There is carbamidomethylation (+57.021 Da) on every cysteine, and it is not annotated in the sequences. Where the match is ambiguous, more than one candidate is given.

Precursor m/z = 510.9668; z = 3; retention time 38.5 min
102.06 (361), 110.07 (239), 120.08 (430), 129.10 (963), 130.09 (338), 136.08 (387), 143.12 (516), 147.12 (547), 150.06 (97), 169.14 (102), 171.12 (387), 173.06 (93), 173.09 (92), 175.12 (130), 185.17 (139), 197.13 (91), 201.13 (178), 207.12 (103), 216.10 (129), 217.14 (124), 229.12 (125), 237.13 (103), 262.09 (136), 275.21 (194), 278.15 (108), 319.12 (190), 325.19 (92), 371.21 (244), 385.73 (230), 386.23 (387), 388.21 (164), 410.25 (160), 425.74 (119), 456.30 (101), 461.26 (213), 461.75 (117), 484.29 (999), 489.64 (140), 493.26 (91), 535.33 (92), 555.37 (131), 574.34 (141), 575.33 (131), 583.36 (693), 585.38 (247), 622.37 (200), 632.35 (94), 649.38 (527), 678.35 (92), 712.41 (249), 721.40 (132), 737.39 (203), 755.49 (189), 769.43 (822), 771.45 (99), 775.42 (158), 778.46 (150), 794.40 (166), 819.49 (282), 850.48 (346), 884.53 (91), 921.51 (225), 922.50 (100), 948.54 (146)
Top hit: DRVIVEGINM(ox)IKK - 99%
Modified residues: oxidation on M10
Elemental formula: C66H119N19O20S
Precursor error: +12.1 ppm
Intensity explained: 51%
Bond coverage: 9 of 12
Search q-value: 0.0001
Organism: Brochothrix thermosphacta
Labelled peaks:
immonium E: 102.06
y1-H2O: 129.10
y1-NH3: 130.09
y1: 147.12
y2: 275.21
y5(2+): 325.19
b3: 371.21
y7(2+): 410.25
a4: 456.30
b4: 484.29
precursor-CH4SO(3+): 489.64
y4: 535.33
a5: 555.37
b5: 583.36
y5-CH4SO: 585.38
y5-NH3: 632.35
y5: 649.38
b6: 712.41
y7-CH4SO: 755.49
b7: 769.43
y7: 819.49
y8-CH4SO: 884.53
y8: 948.54

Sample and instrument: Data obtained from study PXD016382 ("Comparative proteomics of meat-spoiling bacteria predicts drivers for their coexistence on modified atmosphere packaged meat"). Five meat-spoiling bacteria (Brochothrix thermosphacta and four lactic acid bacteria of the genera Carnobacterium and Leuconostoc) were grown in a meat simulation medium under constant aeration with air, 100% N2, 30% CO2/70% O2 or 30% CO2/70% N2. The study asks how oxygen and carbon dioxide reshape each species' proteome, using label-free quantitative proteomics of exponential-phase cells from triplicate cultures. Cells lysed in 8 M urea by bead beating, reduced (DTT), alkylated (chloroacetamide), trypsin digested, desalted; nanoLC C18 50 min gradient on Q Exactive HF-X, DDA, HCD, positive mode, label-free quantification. Sample details: material: bacterial cells; medium: meat simulation medium; time: exponential growth phase. Protease used: trypsin. Spectra from Q Exactive HF-X, fragmentation method HCD.